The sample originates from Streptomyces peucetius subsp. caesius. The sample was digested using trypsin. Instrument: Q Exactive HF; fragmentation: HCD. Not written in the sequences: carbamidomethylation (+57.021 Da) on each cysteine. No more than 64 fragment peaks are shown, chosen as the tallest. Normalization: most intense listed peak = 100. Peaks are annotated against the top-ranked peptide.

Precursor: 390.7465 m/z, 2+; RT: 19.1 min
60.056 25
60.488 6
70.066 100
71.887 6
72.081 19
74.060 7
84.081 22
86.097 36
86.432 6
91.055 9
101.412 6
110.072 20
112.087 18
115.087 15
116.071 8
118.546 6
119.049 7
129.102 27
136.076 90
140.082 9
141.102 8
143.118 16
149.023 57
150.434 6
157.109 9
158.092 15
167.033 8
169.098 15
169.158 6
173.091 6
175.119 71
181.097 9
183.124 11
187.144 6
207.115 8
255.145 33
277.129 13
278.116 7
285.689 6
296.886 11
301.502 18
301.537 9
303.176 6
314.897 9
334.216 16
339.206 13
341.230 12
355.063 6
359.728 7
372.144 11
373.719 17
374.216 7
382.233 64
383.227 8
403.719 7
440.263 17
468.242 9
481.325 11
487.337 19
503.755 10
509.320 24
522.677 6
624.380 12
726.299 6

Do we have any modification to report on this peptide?
No, none to report.

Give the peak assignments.
175.12 = y1, 440.26 = y4, 624.38 = y6, 341.23 = b3, 509.32 = b5, 157.11 = y1-H2O, 158.09 = y1-NH3, 255.15 = y2-NH3, 481.33 = a5, 382.23 = precursor-NH3^2+, 70.07 = imm(P), 86.10 = imm(L/I), 112.09 = imm(R-NH3)

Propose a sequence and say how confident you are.
RALPAPR
Match confidence: near certain